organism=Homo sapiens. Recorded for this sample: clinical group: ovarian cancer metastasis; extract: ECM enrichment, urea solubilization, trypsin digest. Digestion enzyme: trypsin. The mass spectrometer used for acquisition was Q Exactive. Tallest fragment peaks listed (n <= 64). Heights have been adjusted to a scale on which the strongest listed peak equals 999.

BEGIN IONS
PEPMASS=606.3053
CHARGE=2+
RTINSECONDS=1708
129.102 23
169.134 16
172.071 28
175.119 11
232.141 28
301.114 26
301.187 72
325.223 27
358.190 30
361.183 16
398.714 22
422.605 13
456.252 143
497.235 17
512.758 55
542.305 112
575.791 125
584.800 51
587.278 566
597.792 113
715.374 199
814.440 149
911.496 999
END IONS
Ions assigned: 175.119 = y1 | 232.141 = y2 | 361.183 = y3 | 587.278 = y5 | 715.374 = y6 | 358.190 = y6²⁺ | 814.440 = y7 | 911.496 = y8 | 456.252 = y8²⁺ | 172.071 = b1 | 301.114 = b2 | 497.235 = b4 | 597.792 = precursor-NH3²⁺ | 325.223 = int. PVK
Matches:
1. (+43.01)-QEPVKPEEGR (0.90)
Precursor mass error: +1.5 ppm; Source protein: Transforming protein RhoA (RHOA, P61586); Location: 136-145; Taxon: Homo sapiens; Neutral mass: 1210.596 Da; Residues whose order the peaks leave open: P6-E7